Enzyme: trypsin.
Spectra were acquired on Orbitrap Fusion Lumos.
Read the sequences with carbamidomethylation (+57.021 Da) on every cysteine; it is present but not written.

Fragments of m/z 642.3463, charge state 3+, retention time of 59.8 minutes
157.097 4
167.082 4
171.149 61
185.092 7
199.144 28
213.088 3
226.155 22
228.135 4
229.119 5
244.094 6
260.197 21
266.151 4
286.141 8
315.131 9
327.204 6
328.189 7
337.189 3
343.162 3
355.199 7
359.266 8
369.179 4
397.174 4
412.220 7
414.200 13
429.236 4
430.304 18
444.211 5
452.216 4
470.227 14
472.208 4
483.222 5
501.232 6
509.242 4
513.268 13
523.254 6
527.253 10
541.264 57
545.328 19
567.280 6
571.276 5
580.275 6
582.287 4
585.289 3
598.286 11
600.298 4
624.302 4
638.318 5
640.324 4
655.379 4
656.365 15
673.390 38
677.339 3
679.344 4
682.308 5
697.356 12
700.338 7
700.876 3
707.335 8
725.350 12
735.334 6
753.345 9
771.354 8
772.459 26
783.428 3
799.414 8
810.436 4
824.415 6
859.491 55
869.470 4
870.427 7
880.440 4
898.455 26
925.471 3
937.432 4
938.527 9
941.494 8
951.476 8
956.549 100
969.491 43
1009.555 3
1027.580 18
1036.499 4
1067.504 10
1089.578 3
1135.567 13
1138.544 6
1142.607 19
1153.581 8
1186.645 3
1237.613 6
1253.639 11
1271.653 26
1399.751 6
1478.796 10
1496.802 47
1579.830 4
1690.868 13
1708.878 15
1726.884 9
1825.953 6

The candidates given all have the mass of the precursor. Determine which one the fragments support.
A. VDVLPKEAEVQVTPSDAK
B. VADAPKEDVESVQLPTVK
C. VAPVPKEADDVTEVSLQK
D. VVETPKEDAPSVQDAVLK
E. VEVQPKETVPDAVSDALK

Best fit: D
Matches (b and y ions) = 1 for A, 4 for B, 2 for C, 22 for D and 6 for E.

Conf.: secure
Labelled peaks: {"y2+": 260.20, "y3+": 359.27, "y4+": 430.30, "y5+": 545.33, "y6+": 673.39, "y7+": 772.46, "y8+": 859.49, "y9+": 956.55, "y10+": 1027.58, "y11+": 1142.61, "y12+": 1271.65, "y13+": 1399.75, "y14+": 1496.80, "y16+": 1726.88, "y17+": 1825.95, "b2+": 199.14, "b3+": 328.19, "b4+": 429.24, "b7+": 783.43, "b8+": 898.46, "b9+": 969.49, "b11+": 1153.58, "y6-H2O+": 655.38, "y6-NH3+": 656.37, "y9-H2O+": 938.53, "y12-H2O+": 1253.64, "y14-H2O+": 1478.80, "y15-H2O+": 1579.83, "y16-H2O+": 1708.88, "b8-H2O+": 880.44, "b9-H2O+": 951.48, "b11-H2O+": 1135.57, "b16-H2O++": 824.42, "a2+": 171.15, "a9+": 941.49, "PS-CO internal": 157.10, "PS-H2O internal": 167.08, "PS internal": 185.09, "PK internal": 226.16, "VQ internal": 228.14, "VE internal": 229.12, "QD internal": 244.09, "DAV internal": 286.14, "QDA internal": 315.13, "TPK internal": 327.20, "PKE-H2O internal": 337.19, "VQD internal": 343.16, "PKE internal": 355.20, "PSVQ internal": 412.22, "VQDA internal": 414.20, "KEDA internal": 444.21, "PKED internal": 470.23, "PKEDA internal": 541.26, "PSVQDA internal": 598.29, "PKEDAP internal": 638.32}